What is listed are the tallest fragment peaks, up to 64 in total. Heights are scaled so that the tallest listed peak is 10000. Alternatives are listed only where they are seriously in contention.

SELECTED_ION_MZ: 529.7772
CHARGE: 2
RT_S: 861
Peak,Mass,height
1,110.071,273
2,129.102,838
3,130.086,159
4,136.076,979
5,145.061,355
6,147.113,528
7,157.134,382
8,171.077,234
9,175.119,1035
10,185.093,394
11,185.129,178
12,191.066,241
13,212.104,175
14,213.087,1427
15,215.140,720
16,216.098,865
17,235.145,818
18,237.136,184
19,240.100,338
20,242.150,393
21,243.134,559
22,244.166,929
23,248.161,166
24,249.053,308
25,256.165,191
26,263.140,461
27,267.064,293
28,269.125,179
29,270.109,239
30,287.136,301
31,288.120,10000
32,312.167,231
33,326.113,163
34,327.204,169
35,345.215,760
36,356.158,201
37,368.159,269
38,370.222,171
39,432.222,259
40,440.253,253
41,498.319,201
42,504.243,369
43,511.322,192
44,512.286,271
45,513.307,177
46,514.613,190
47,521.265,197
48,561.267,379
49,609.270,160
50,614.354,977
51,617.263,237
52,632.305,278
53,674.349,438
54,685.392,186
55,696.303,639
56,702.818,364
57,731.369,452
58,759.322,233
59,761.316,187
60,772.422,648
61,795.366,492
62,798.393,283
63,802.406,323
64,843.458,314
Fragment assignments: {"y1 +K": 147.113, "y2 +T": 248.161, "y3 +P": 345.215, "y6 +PAT": 614.354, "y7 +A": 685.392, "y8 +S": 772.422, "y9 +A": 843.458, "b2 +SG": 145.061, "b3 +A": 216.098, "b4 +A": 287.136, "y1-H2O": 129.102, "y1-NH3": 130.086, "y3-H2O": 327.204, "b4-H2O": 269.125, "b5-H2O": 356.158, "precursor-NH3^2+": 521.265}
Top candidate: SGAASAPATPTK
Confidence in the match: 99%
Not ruled out: none
Modified residues: none; Calculated mass: 1057.5404 Da; Precursor mass error: -0.5 ppm; Share of listed intensity explained: 20%; Bond coverage: 8 of 11; Residues the ladder does not order: S1-G2, P7-T9

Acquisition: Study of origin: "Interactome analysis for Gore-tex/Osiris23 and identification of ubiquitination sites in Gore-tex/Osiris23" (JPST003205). The sample was taken from Drosophila melanogaster. Recorded for this sample: strain: Schneider 2 (S2) cells; material: cultured cells; medium: Sf-900II serum-free medium. The proteins had been digested by trypsin.